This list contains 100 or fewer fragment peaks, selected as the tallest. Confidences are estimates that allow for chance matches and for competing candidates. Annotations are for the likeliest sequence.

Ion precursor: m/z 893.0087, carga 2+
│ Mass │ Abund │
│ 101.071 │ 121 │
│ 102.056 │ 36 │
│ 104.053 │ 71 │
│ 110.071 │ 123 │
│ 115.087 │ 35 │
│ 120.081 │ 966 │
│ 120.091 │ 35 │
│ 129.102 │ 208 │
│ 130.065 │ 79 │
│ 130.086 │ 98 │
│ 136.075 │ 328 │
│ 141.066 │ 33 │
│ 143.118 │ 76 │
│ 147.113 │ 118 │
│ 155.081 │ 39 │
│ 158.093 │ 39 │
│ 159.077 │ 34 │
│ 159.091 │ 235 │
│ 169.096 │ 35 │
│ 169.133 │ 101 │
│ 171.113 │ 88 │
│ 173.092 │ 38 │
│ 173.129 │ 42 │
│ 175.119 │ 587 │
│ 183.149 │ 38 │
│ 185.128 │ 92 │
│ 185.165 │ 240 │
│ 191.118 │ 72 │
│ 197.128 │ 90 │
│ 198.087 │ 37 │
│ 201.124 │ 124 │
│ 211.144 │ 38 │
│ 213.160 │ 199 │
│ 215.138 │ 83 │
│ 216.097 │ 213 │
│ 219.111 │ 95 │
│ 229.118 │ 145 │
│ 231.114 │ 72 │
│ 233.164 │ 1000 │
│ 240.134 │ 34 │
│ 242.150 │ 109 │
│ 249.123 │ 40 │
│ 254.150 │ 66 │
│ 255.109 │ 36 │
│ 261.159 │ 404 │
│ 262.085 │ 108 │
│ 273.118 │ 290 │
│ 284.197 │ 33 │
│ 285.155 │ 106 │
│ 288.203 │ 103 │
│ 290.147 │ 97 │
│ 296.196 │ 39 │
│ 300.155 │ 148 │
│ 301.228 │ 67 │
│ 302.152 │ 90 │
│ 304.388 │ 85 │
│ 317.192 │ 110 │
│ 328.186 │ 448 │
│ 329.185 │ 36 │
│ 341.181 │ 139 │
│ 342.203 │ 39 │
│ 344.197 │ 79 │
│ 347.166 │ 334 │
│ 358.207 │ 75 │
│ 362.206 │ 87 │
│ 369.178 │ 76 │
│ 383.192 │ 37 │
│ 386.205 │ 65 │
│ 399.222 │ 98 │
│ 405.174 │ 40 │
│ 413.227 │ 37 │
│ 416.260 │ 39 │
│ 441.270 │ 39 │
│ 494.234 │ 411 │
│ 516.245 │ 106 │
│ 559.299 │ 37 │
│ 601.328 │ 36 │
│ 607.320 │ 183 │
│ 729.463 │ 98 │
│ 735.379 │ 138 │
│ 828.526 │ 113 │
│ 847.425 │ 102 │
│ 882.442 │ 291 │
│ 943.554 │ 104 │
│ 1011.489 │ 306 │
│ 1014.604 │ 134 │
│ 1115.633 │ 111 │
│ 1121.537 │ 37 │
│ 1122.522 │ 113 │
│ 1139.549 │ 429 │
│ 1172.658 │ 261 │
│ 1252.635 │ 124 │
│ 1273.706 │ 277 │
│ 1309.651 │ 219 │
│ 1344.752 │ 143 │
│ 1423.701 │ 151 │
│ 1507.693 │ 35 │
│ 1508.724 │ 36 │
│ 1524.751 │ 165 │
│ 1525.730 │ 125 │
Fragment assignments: y1 +R (175.119) | y3 +AA (317.192) | y4 +V (416.260) | y7 +SLL (729.463) | y8 +V (828.526) | y9 +D (943.554) | y10 +A (1014.604) | y11 +T (1115.633) | y12 +G (1172.658) | y13 +T (1273.706) | y14 +A (1344.752) | b2 +VL (213.160) | b3 +D (328.186) | b4 +L (441.270) | y1-NH3 (158.093) | a2 (185.165) | int VAA (242.150) | int LVA (284.197) | int DLA (300.155) | int LDL (342.203)
Leading candidate: VLDLATGTADVSLLVAAR [99%]
Modified residues: none
Chemical formula: C78H137N21O26
Error: -0.8 ppm
Explained intensity: 23%
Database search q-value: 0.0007
Source protein: Ubiquinone biosynthesis methyltransferase COQ5 (PCOR1329_LOCUS46334, A0ABN9U949)
Location: 114-131
Measured neutral mass: 1784.003 Da
Order taken from the database: V1-L2, S12-L14

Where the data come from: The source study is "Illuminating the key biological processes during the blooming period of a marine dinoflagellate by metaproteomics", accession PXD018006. Sample: Prorocentrum donghaiense. Experimental condition: material: cells (field phytoplankton); setting: coastal sea, dinoflagellate bloom area; extract: tryptic peptides, high-pH reversed-phase fraction. Proteins were subjected to digestion with trypsin. The mass spectrometer used was Q Exactive HF, with HCD as the fragmentation method.